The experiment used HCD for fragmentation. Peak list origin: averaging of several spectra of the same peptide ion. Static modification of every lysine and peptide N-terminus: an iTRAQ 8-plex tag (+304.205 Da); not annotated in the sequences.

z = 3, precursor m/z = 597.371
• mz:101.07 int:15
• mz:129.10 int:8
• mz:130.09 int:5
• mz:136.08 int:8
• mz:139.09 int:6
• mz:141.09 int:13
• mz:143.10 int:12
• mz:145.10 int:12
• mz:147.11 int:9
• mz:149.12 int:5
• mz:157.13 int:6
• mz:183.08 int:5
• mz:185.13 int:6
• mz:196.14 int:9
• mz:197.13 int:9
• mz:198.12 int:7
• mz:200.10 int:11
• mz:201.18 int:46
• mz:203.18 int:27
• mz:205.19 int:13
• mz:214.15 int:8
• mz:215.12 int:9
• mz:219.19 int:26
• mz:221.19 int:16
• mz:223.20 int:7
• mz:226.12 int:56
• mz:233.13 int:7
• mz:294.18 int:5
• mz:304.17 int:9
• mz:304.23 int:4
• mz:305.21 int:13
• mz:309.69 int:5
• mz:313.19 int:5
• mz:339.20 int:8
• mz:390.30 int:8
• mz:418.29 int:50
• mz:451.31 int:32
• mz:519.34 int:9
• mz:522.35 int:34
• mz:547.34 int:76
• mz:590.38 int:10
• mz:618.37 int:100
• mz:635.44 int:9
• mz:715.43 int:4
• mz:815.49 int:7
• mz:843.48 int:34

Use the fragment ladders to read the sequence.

With m/z 597.371 and charge 3+, the precursor has a neutral mass of 1789.091 Da.

y-ion ladder, read starting at the C-terminus, from H2O plus a proton (19.018):
y1 451.31: +432.29 = K(+304.21)
y2 522.35: +71.04 = A
y3 635.44: +113.09 = L/I
Subtracting the last y ion from MH+: 1154.66 = an unread stretch

b ions in order from the N-terminus, measured from a proton (1.007):
b1 418.29: +417.28 = L/I with the terminal +304.21
b2 547.34: +129.05 = E
b3 618.37: +71.03 = A
b4 715.43: +97.06 = P
b5 843.48: +128.05 = Q

Given the precursor mass, the b ion at 843.48 and the y ion at 635.44 break bonds that are 312.19 apart: perhaps R + R

Putting the steps together: LEAPQ[312.19]LAK. This is not a full sequence. Any L could be I.

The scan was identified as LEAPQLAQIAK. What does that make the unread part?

LAQ accounts for the 312.19 gap (calc. 312.180).
Whole peptide: calculated 1789.092 Da, measured 1789.091.

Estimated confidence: 99%
Matched peaks: Q immonium at 101.07, internal LA-CO at 157.13, internal LA at 185.13, internal PQ-CO at 198.12, internal AQ at 200.10, internal PQ at 226.12, tag ion at 305.21, internal QLA at 313.19, internal PQL at 339.20, a1 at 390.30, b1 at 418.29, y1 at 451.31, a2 at 519.34, y2 at 522.35, b2 at 547.34, a3 at 590.38, b3 at 618.37, y3 at 635.44, b4 at 715.43, a5 at 815.49, b5 at 843.48